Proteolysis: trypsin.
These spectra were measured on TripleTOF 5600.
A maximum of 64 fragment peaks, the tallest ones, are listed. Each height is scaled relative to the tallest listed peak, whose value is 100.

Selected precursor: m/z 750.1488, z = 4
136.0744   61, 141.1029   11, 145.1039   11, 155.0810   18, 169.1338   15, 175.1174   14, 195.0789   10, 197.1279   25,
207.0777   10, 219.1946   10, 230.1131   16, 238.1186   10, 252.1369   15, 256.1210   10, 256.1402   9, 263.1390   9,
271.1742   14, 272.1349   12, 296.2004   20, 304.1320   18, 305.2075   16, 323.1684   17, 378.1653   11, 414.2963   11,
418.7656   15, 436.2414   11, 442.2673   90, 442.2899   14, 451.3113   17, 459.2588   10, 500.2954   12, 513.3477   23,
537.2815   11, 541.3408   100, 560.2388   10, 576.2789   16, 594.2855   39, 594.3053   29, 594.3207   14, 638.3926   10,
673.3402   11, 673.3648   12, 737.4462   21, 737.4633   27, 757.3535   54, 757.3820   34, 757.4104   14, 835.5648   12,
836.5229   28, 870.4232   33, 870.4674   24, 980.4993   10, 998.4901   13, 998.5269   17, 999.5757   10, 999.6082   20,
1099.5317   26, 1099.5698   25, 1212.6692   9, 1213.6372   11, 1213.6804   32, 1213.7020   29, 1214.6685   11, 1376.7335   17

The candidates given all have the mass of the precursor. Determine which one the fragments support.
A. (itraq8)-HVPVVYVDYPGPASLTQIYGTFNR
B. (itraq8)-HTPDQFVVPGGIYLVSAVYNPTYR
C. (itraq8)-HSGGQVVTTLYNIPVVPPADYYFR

The answer is A. The number of matched b and y ions is 17 for A, 2 for B and 3 for C.

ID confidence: confident, 99%
Peaks accounted for: {"y1": 175.1174, "y4": 537.2815, "y5": 594.3053, "y6": 757.3535, "y8": 998.4901, "y9": 1099.5698, "b1": 442.2673, "b2": 541.3408, "b2²⁺": 271.1742, "b3": 638.3926, "b4": 737.4633, "b5": 836.5229, "b5²⁺": 418.7656, "b6": 999.6082, "b6²⁺": 500.2954, "b8": 1213.6804, "b9": 1376.7335, "y2-NH3": 272.1349, "y5-H2O": 576.2789, "y8-H2O": 980.4993, "a2": 513.3477, "internal PG": 155.0810, "internal VP-CO": 169.1338, "internal VP": 197.1279, "internal TQ": 230.1131, "internal VY": 263.1390, "internal PGPA": 323.1684, "internal YVD": 378.1653, "internal PVVY": 459.2588, "immonium Y": 136.0744}